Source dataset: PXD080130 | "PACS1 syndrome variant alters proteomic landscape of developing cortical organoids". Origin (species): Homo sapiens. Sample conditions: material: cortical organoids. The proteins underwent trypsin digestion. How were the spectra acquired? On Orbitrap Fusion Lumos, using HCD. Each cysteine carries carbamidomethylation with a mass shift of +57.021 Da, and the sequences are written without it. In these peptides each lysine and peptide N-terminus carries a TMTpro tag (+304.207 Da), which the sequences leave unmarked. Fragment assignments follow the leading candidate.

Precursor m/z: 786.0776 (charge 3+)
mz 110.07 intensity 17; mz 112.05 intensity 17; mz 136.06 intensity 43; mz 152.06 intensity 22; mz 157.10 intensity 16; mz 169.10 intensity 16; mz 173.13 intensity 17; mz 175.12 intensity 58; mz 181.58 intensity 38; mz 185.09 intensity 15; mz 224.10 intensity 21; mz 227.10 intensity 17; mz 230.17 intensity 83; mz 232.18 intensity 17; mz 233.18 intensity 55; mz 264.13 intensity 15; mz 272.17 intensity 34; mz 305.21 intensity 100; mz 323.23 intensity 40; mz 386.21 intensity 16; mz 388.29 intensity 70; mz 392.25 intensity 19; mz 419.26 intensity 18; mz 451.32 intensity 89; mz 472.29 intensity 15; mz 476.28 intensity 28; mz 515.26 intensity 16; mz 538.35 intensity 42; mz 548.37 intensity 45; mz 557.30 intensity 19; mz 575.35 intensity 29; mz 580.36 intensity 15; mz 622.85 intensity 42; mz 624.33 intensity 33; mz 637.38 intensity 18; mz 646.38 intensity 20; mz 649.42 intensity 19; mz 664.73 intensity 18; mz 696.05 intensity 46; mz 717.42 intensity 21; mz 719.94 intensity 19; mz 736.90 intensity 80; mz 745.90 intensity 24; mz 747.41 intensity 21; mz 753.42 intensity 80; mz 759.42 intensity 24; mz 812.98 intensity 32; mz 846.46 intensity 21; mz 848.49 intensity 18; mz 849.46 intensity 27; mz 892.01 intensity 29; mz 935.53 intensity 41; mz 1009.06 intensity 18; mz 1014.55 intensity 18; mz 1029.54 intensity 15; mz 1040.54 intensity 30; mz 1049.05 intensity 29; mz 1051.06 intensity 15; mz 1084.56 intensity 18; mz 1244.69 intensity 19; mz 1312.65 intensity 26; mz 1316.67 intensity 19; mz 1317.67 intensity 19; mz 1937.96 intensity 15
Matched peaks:
- 305.21: cleaved tag
- 753.42: precursor-98^3
- 175.12: y1
- 622.85: y8^2
- 272.17: y2
- 575.35: b3
- 476.28: b2
- 717.42: b5
- 846.46: b6
- 646.38: b4
- 1244.69: y8
- 419.26: b1
- 1014.55: b8-98
- 386.21: y3
- 515.26: y4
- 1937.96: y15
Candidate sequences:
* NGVAAEVS(ph)PAKEENPR | 0.99
PTMs: phosphorylation on S8
Share of listed intensity explained: 28%
Cleavages seen: 11 of 15
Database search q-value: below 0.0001
Species: Homo sapiens
Observed mass: 2355.211 Da